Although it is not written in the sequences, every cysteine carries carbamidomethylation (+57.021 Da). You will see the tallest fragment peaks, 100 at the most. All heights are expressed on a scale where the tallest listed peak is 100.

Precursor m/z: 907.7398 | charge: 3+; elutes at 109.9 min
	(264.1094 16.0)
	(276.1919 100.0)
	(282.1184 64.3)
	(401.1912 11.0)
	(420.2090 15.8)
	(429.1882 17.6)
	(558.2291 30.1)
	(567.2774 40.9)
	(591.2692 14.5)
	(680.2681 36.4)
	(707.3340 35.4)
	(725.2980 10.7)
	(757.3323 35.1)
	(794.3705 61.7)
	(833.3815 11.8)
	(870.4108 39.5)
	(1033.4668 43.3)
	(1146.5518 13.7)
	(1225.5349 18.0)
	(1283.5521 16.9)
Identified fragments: y4 at 420.2090, y5 at 567.2774, y7 at 833.3815, y9 at 1033.4668, y10 at 1146.5518, b3 at 282.1184, b4 at 429.1882, b5 at 558.2291, b7 at 757.3323, b8 at 870.4108, b3-H2O at 264.1094, a4 at 401.1912
Proposed peptides:
  SGHFEQAIKEGEDM[+15.9949]IAEEHFGSEK (prob. 90%)
Molecular formula: C116H173N31O43S | Error: -1.8 ppm | Protein match: Spectrin beta chain, non-erythrocytic 1 (Sptbn1, Q62261)

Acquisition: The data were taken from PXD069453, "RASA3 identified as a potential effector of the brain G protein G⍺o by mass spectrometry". Source species: Mus musculus. Experimental condition: material: whole brain lysate immunoprecipitate; treatment: anti-Gαo IP, GDP; dose: 100 µM nucleotide; extract: gel plug in-gel tryptic digest. For digestion, trypsin was used. The instrument in this experiment was Q Exactive Plus.